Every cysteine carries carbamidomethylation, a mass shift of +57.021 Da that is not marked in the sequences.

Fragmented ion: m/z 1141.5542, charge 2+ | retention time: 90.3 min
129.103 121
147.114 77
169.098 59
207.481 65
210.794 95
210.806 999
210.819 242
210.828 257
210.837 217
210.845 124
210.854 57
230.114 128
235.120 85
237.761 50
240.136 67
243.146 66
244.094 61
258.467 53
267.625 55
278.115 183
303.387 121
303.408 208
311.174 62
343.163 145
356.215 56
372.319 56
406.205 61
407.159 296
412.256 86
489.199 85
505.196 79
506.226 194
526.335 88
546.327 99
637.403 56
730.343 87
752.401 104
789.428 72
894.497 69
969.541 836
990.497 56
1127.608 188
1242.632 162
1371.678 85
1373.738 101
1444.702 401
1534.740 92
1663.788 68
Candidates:
  YNEVIEYEDGTPPTQSQLAK, confident, 99%
Chemical formula: C100H152N24O37; Calculated mass: 2281.0750 Da; Mass error: +8.2 ppm; Matched intensity: 38%; Bond coverage: 11 of 19; Peptide ends: one end was not made by the enzyme
Fragment assignments:
129.10: y1-H2O
147.11: y1
278.12: b2
343.16: int(NEV)
407.16: b3
489.20: b4-NH3
506.23: b4
546.33: y5
730.34: b6-H2O
969.54: y9
1127.61: y11
1242.63: y12
1371.68: y13
1534.74: y14
1663.79: y15

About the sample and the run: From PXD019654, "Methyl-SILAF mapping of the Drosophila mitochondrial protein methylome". organism=Drosophila melanogaster. Digestion was done with trypsin. Peptide fragmentation: HCD.